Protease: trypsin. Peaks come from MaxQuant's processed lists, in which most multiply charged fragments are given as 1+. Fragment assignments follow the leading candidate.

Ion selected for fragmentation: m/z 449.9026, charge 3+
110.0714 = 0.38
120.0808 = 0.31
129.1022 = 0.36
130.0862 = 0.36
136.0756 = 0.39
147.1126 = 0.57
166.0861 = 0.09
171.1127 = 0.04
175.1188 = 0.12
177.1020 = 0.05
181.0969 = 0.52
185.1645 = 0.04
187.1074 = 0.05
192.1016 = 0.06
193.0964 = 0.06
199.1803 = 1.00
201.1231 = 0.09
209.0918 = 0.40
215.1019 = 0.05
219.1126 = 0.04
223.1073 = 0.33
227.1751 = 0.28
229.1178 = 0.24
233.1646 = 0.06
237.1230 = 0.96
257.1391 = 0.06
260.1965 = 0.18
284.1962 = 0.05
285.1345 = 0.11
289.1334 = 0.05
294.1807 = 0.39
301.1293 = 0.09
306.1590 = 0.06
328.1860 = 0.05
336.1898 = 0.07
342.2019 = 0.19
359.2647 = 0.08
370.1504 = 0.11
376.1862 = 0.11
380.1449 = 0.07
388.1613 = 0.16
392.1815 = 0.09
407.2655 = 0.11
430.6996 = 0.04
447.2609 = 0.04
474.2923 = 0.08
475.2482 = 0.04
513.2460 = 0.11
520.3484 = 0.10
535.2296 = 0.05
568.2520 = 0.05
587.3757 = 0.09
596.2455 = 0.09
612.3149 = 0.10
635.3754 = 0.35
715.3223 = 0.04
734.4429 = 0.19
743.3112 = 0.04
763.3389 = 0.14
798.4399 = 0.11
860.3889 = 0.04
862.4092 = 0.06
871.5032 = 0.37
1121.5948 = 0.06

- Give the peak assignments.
  147.1126 y1, 260.1965 y2, 359.2647 y3, 474.2923 y4, 587.3757 y5, 734.4429 y6, 871.5032 y7, 1121.5948 y9, 129.1022 y1-18, 130.0862 y1-17, 209.0918 b2-18, 596.2455 b5-18, 743.3112 b6-18, 328.1860 int. LDV, 370.1504 int. SYH-18, 376.1862 int. FLD, 388.1613 int. SYH, 513.2460 int. HFLD, 535.2296 int. SYHF, 110.0714 imm(H), 120.0808 imm(F), 136.0756 imm(Y)

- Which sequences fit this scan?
  EPSYHFLDVIK, probability 99%

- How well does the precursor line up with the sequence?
  Taking 449.9030 as the calculated m/z, the error equals -0.8 ppm.

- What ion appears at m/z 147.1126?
  m/z 147.1126 represents y1, namely the last residue (K), charge 1+.

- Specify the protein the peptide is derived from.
  SFRICE_004798 (SFRICE_004798, A0A2H1V3W4, Spodoptera frugiperda), residues 501 to 511 (shared; other genes: 1).

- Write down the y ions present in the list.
  y1, y2, y3, y4, y5, y6, y7 and y9.